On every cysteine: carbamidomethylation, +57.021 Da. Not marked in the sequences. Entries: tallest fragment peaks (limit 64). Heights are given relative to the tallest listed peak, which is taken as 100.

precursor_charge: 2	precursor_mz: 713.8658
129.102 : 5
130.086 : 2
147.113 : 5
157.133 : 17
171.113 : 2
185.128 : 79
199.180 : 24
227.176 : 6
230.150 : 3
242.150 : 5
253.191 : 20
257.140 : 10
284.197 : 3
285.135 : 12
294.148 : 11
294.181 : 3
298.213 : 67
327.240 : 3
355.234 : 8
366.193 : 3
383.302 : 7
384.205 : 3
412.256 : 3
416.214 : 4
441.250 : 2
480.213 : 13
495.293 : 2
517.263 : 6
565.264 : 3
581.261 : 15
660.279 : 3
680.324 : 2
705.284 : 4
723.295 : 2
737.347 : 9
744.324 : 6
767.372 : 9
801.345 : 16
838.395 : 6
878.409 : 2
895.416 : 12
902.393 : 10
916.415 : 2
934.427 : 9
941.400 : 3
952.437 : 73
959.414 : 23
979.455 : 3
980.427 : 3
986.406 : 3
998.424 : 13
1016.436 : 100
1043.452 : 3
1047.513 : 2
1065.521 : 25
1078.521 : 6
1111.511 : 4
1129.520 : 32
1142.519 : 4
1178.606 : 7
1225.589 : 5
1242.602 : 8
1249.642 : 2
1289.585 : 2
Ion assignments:
| m/z | ion |
|---|---|
| 147.113 | y1 |
| 294.148 | y2 |
| 480.213 | y4 |
| 581.261 | y5 |
| 744.324 | y6 |
| 801.345 | y7 |
| 902.393 | y8 |
| 959.414 | y9 |
| 1016.436 | y10 |
| 1129.520 | y11 |
| 565.264 | y11++ |
| 1242.602 | y12 |
| 185.128 | b2 |
| 298.213 | b3 |
| 129.102 | y1-H2O |
| 130.086 | y1-NH3 |
| 230.150 | y2-CH4SO |
| 416.214 | y4-CH4SO |
| 517.263 | y5-CH4SO |
| 680.324 | y6-CH4SO |
| 737.347 | y7-CH4SO |
| 838.395 | y8-CH4SO |
| 895.416 | y9-CH4SO |
| 941.400 | y9-H2O |
| 952.437 | y10-CH4SO |
| 998.424 | y10-H2O |
| 1065.521 | y11-CH4SO |
| 1111.511 | y11-H2O |
| 1178.606 | y12-CH4SO |
| 1225.589 | y12-NH3 |
| 1249.642 | y13-CH4SO |
| 157.133 | a2 |
| 171.113 | int IG |
| 199.180 | int LI-CO |
| 227.176 | int LI |
| 284.197 | int LIG |
| 355.234 | int ALIG |
Match: IALIGGTGYTGEM(+15.99)K
Estimated probability: 0.99
Also possible: nothing close
Modifications: oxidation on M13 | Molecular formula: C62H103N15O21S | Theoretical neutral mass: 1425.7174 Da | Explained intensity: 83% | Bond coverage: 11 of 13 | From protein: Phosphoenolpyruvate carboxykinase (ATP) (pckA, A5FK68) | Protein positions: 187-200 | Species: Flavobacterium johnsoniae
Looks chimeric with: HFVM(+15.99)EPNDFFK (2+), giving b2 285.135, y2 294.181, b3 384.205, y3 441.250, b5 660.279, y6 767.372, b8 986.406, y8 1043.452, y9 1142.519, y10 1289.585

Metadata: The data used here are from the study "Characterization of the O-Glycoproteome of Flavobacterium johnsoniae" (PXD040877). The sample is from Flavobacterium johnsoniae UW101. Sample details: strain: UW101; extract: SDS-PAGE gel bands, trypsin digest. The digestion used trypsin. Tandem mass spectra were obtained on Orbitrap Fusion Lumos.